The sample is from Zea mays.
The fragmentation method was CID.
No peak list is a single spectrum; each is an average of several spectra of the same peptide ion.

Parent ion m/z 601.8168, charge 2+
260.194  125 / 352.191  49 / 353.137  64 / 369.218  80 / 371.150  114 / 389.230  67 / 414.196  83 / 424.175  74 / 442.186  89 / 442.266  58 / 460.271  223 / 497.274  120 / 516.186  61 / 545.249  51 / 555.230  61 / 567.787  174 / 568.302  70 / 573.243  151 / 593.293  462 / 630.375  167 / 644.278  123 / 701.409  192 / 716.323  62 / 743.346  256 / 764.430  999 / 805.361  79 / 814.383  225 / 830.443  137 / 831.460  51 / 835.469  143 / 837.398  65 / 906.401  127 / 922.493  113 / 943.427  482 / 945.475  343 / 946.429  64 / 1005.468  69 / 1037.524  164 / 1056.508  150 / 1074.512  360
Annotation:
- y2 +LK, 260.19
- y3 +E, 389.23
- y4 +A, 460.27
- y6 +AV, 630.38
- y7 +A, 701.41
- y8 +E, 830.44
- y9 +D, 945.48
- y10 +E, 1074.51
- b5, 573.24
- b6 +A, 644.28
- b7 +V, 743.35
- b8 +A, 814.38
- b9 +E, 943.43
- b10 +L, 1056.51
- y4-H2O, 442.27
- b5-H2O, 555.23
- a5, 545.25
- parent-NH3++, 593.29
- y8 M+1, 831.46
Sequence: KEDEAAVAELK
Est. probability: 0.99
Mods: none | Calculated monoisotopic mass: 1201.6190 Da | Explained intensity: 56% | Order not fixed by the main ion series: none